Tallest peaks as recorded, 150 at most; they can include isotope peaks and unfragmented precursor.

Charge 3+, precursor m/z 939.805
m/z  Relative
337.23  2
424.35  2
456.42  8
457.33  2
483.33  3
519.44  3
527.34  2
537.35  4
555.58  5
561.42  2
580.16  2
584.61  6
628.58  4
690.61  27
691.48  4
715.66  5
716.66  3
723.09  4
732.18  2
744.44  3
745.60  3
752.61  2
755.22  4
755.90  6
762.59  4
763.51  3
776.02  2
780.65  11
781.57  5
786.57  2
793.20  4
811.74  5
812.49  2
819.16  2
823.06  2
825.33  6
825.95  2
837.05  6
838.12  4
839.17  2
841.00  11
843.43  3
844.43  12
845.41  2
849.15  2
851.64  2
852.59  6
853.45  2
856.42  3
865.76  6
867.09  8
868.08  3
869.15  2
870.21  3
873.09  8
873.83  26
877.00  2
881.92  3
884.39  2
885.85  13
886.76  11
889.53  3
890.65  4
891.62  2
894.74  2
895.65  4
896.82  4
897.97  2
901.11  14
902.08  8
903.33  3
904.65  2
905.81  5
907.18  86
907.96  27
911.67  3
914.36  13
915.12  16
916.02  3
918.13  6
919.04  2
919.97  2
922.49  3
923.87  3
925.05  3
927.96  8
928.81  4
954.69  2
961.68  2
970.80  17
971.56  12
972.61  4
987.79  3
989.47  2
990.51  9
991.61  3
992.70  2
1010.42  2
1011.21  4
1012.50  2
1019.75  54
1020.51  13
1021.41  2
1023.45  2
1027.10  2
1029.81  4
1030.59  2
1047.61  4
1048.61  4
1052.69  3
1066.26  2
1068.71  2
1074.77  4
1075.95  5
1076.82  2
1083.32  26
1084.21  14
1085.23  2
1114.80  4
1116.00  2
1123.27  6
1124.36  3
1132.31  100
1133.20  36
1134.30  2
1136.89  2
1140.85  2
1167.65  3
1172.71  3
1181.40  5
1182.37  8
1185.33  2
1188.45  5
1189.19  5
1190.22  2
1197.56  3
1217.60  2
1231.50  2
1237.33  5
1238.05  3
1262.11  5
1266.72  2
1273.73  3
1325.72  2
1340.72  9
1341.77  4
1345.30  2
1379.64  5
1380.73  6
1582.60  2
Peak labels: 456.42 [y4] | 1167.65 [y11] | 1379.64 [y13 +PD] | 690.61 [y13^2] | 885.85 [y16^2 +PLT[+79.9663]] | 914.36 [y17^2 +G] | 1019.75 [y19^2 +PL] | 1132.31 [y21^2 +PQ] | 844.43 [y24^3 +GPL] | 873.09 [y25^3 +S] | 990.51 [b10] | 1047.61 [b11 +G] | 1340.72 [b14-H3PO4] | 780.65 [y14^2 or b8] | 970.80 [y18^2 or y19-H3PO4^2] | 1083.32 [y21-H3PO4^2 or y20^2] | 907.18 [prec-H3PO4^3] | 457.33 [y4 M+1] | 991.61 [b10 M+1] | 1341.77 [b14-H3PO4 M+1]
Leading candidate: LSSGPLPQPLGPLT[+79.9663]PDSDIHSGDALPR (90%)
Calculated mass: 2816.3746 Da | Bonds covered: 9 of 26 | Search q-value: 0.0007 | Source protein: Myosin light chain kinase 3 (Mylk3, Q3UIZ8) | Position in protein: 304-330 | Protein's organism: Mus musculus | Order not shown by the fragments: L1-S2, G4-L6, P7-Q8, P9-L10, P12-T14, P15-D16, S17-D23, A24-R27

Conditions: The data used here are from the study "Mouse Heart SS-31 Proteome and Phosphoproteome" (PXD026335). Taxonomy: Mus musculus. Sample details: material: heart; extract: phosphopeptide enrichment (Fe-IMAC); method: LTQ Orbitrap Velos, CID ion trap MS/MS. The protease here was trypsin. Fragmented by CID. Fragment tolerance: 0.5 m/z.